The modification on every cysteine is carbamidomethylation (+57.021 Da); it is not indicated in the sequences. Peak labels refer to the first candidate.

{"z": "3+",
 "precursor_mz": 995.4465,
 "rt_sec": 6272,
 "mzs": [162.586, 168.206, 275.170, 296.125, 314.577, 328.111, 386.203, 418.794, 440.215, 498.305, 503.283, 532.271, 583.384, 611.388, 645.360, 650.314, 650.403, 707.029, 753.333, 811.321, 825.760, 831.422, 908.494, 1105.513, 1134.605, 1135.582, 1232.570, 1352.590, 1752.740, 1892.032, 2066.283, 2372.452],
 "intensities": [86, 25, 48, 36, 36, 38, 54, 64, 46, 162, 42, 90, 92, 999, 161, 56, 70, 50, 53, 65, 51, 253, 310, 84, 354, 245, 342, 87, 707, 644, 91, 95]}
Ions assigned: 275.170 is y2, 532.271 is y4, 645.360 is y5, 831.422 is y7, 1352.590 is y11, 1752.740 is y15, 498.305 is b4, 611.388 is b5, 1232.570 is b10, 386.203 is y3-H2O, 1105.513 is y9-NH3, 908.494 is b8-H3PO4, 503.283 is b9-H3PO4²⁺, 1134.605 is b10-H3PO4
Peptide call: RLEVLPMS[Phospho]PEPSSEDDQYGEIQEQK (0.90)
Modified residues: phosphorylation on S8 | Chemical formula: C123H195N32O50PS | Calculated monoisotopic mass: 2983.3158 Da | Bond coverage: 8 of 24 | Precursor neutral mass: 2983.318 Da | Stretches of unproven order: R1-V4, P6-E10, P11-E14, D15-Y18, G19-E20, Q22-E23, Q24-K25

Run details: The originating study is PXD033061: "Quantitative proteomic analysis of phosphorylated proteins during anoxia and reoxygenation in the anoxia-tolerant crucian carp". The analysed material came from Carassius carassius. Sample conditions: material: brain; extract: phosphopeptides (TiO2 enrichment). Proteolytic enzyme: trypsin. Analysis was carried out on Q Exactive.